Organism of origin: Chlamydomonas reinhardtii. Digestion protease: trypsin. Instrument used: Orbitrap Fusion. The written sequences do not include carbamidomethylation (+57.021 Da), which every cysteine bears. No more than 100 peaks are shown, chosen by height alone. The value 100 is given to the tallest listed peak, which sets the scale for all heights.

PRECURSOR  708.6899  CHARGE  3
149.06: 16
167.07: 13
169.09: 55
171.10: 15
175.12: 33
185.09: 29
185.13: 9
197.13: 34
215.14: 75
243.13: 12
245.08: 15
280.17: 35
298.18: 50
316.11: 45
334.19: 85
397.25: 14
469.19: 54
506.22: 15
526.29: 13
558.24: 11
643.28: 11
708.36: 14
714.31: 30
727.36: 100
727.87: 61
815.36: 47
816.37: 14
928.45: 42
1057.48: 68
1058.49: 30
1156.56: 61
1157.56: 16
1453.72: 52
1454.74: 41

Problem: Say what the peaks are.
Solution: {"727.36": "y13 2+", "215.14": "a2", "1057.48": "y9", "727.87": "y13 2+ iso1", "1156.56": "y10", "469.19": "b4-H2O", "1453.72": "y13", "298.18": "internal IPS", "815.36": "y7", "316.11": "internal EDA", "928.45": "y8", "280.17": "internal IPS-H2O", "175.12": "y1", "1058.49": "y9 iso1", "714.31": "y6", "185.09": "internal PS", "1157.56": "y10 iso1", "506.22": "y4", "245.08": "internal ED", "816.37": "y7 iso1", "397.25": "internal PSIV", "526.29": "internal PSIVE", "243.13": "b2", "643.28": "y5", "558.24": "b5", "185.13": "internal AI"}

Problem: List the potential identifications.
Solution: ELEDAIPSIVELTAHSEDR [99%]